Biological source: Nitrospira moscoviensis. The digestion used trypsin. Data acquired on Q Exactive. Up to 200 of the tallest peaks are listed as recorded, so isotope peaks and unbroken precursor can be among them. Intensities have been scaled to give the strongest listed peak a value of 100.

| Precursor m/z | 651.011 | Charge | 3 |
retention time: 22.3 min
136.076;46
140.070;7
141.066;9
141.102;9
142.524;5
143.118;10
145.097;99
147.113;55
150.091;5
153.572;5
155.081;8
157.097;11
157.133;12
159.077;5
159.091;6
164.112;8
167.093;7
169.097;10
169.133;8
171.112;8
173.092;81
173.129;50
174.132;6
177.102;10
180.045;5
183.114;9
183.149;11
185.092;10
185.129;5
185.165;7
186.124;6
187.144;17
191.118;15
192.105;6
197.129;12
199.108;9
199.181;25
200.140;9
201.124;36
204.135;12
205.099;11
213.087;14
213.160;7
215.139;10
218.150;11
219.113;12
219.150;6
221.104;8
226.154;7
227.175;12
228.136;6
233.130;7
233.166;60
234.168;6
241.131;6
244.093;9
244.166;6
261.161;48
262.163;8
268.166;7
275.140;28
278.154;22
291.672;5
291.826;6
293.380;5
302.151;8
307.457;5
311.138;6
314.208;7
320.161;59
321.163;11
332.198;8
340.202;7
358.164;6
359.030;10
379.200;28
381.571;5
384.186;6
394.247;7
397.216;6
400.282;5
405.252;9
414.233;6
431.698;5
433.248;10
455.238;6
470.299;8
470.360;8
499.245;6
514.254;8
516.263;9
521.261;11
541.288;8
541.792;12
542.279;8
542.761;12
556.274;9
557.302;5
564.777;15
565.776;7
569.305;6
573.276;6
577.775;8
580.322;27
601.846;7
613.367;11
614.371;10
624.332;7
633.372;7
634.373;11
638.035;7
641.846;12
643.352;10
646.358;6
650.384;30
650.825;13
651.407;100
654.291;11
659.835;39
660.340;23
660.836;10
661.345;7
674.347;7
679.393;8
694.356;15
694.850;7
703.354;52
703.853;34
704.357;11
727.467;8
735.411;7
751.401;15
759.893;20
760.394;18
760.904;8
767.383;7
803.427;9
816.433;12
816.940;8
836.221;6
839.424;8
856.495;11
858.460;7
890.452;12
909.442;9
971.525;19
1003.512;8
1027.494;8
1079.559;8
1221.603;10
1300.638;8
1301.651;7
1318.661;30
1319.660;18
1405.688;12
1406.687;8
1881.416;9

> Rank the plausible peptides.
TAFLISPGSERIYHTMK
Assignment confidence: very strong, 99%
Lower-ranked matches: -

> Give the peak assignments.
136.076,Imm-Y
145.097,a2
147.113,y1
155.081,b2-H2O
173.092,b2
278.154,y2
302.151,b3-H2O
314.208,internal LIS
320.161,b3
321.163,b3 13C
332.198,internal AFL
379.200,y3
405.252,a4
433.248,b4
516.263,y4
659.835,y11²⁺
660.340,y11²⁺ 13C
660.836,y11²⁺ 13C2
703.354,y12²⁺
703.853,y12²⁺ 13C
704.357,y12²⁺ 13C2
759.893,y13²⁺
760.394,y13²⁺ 13C
816.433,y14²⁺
816.940,y14²⁺ 13C
1003.512,b10
1221.603,y10
1300.638,y11-H2O
1301.651,y11-H2O 13C
1318.661,y11
1319.660,y11 13C
1405.688,y12
1406.687,y12 13C